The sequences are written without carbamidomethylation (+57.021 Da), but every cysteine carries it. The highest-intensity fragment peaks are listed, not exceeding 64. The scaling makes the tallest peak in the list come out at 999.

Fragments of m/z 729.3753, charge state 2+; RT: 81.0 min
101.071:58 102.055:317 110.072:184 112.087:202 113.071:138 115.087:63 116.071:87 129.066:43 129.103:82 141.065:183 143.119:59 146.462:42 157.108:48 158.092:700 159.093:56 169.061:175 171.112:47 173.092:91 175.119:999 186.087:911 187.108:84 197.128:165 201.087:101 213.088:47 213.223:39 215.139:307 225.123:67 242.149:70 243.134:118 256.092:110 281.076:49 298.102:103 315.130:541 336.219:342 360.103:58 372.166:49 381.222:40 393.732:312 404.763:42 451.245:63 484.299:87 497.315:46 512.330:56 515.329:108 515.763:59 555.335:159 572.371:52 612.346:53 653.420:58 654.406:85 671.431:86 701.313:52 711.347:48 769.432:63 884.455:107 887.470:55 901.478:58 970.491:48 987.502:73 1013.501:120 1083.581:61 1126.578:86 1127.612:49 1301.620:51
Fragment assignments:
175.119 → y1 +R
671.431 → y6
336.219 → y6^2
393.732 → y7^2 +D
901.478 → y8 +D
451.245 → y8^2
515.763 → y9^2 +E
186.087 → b2 +NA
315.130 → b3 +E
157.108 → y1-H2O
484.299 → y4-NH3
555.335 → y5-NH3
654.406 → y6-NH3
769.432 → y7-NH3
884.455 → y8-NH3
1013.501 → y9-NH3
1126.578 → y10-NH3
169.061 → b2-NH3
298.102 → b3-NH3
158.092 → a2
101.071 → int(AG-CO)
129.066 → int(AG)
143.119 → int(VA-CO)
171.112 → int(VA)
173.092 → int(AE-CO)
201.087 → int(AE)
215.139 → int(EL-CO)
225.123 → int(EL-H2O)
242.149 → int(AGL)
243.134 → int(EL)
360.103 → int(EDD)
102.055 → imm E
112.087 → imm R-NH3
Rank 1: NAELEDDVAGLRR, 99%
Modified residues: none; Calculated mass: 1456.7270 Da; Precursor error: +6.2 ppm; Matched intensity: 75%; Cleavages seen: 7 of 12; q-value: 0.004; Observed mass: 1456.736 Da

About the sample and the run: The biological material was derived from Chlamydomonas reinhardtii. Digested with trypsin. Fragmentation: HCD; instrument: Q Exactive HF.